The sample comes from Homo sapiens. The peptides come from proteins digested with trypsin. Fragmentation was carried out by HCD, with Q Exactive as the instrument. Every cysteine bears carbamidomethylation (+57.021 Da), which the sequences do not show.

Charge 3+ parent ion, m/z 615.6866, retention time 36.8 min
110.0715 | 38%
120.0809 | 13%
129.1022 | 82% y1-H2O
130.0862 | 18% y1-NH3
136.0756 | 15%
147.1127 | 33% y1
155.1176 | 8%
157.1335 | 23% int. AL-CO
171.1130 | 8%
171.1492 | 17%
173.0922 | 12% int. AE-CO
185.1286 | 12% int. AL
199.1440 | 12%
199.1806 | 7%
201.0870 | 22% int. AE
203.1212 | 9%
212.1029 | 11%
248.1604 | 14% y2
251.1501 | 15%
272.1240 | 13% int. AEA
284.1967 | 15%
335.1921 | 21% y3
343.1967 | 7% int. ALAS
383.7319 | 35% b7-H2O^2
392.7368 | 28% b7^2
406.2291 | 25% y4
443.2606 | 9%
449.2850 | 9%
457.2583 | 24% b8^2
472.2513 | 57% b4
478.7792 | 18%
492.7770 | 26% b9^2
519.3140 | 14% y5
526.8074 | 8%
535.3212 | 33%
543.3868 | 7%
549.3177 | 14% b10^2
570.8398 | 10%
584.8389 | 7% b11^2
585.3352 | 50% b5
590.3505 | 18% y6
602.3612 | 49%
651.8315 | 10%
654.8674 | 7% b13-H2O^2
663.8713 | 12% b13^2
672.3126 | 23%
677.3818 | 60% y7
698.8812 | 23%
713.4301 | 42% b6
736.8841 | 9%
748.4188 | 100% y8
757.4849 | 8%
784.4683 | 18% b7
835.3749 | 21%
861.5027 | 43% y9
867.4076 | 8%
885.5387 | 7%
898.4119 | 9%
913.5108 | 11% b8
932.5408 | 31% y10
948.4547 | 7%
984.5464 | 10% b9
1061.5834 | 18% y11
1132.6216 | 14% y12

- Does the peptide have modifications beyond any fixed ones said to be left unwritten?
  No, none to report.

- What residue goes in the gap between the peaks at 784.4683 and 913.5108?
  The gap comes to 129.0425. The residue that fits is glutamate (E), residue mass 129.0426.

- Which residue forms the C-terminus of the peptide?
  K, lysine.

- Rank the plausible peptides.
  {"IRSDLKAEALASAIASTK": "99%"}
Likely interfering peptide: GILLYGPPGCGK/2 at m/z 616.33, with 171.1130 (b2) | 284.1967 (b3) | 672.3126 (y7) | 835.3749 (y8) | 948.4547 (y9)